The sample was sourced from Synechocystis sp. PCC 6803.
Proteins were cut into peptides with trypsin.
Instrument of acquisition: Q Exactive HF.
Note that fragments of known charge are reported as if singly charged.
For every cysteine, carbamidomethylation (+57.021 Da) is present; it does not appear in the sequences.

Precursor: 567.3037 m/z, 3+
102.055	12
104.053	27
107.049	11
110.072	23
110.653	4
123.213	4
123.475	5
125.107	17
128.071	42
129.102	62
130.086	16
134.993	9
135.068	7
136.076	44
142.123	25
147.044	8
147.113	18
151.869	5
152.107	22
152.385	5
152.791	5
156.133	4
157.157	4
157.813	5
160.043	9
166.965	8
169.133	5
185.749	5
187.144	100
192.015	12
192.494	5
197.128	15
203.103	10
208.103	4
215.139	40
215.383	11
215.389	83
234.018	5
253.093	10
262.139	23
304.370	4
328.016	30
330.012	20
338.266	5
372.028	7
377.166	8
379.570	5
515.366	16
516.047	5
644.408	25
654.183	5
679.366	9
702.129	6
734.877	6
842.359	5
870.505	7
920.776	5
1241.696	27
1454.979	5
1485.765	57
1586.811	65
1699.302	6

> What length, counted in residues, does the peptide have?
Residues: 14.

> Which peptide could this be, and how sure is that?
{"LTEDTRNPEEVRLK": 0.99}

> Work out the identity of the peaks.
102.055,imm. E
129.102,y1-18
130.086,y1-17
147.113,y1
187.144,a2
197.128,b2-18
215.139,b2
515.366,y4
644.408,y5
734.877,y12-17^2
870.505,y7
1241.696,y10
1485.765,y12
1586.811,y13

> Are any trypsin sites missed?
2 skipped, after R6 and R12.

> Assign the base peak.
The m/z 187.144 peak is a2, meaning the first 2 residues (LT), charge 1+, minus CO.

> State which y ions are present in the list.
y1, y4, y5, y7, y10, y12 and y13.

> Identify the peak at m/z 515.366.
The m/z 515.366 peak is y4, meaning the last 4 residues (VRLK), charge 1+.